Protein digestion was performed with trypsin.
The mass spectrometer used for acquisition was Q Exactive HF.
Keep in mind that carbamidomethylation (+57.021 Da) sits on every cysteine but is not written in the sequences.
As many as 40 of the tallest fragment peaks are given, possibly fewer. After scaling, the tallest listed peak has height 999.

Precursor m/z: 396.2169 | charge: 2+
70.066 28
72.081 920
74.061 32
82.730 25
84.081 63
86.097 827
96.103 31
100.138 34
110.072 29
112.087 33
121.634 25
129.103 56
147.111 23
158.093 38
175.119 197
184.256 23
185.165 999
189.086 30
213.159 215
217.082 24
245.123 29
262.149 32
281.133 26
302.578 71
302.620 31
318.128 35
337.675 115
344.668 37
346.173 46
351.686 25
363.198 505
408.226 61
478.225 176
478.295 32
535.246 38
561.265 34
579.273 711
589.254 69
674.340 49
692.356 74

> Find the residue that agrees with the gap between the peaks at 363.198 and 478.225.
Subtraction gives 115.027, which matches the residue mass of aspartate (D) (115.027).

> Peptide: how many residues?
A total of 7 residues.

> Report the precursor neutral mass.
Evaluating 2 × (m/z − 1.00728) gives 790.419 Da.

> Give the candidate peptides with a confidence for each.
VLTDTSR (0.99)

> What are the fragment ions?
72.081  imm V
74.061  imm T
86.097  imm L/I
112.087  imm R-NH3
158.093  y1-NH3
175.119  y1
185.165  a2
189.086  internal-TS
213.159  b2
217.082  internal-TD
245.123  y2-NH3
262.149  y2
281.133  y5-H2O^2
318.128  internal-TDT
337.675  y6-H2O^2
346.173  y3-NH3
363.198  y3
478.225  y4
561.265  y5-H2O
579.273  y5
674.340  y6-H2O
692.356  y6

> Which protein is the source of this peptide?
Catalase (ASPBRDRAFT_130627, A0A1L9UD77), residues 117 to 123.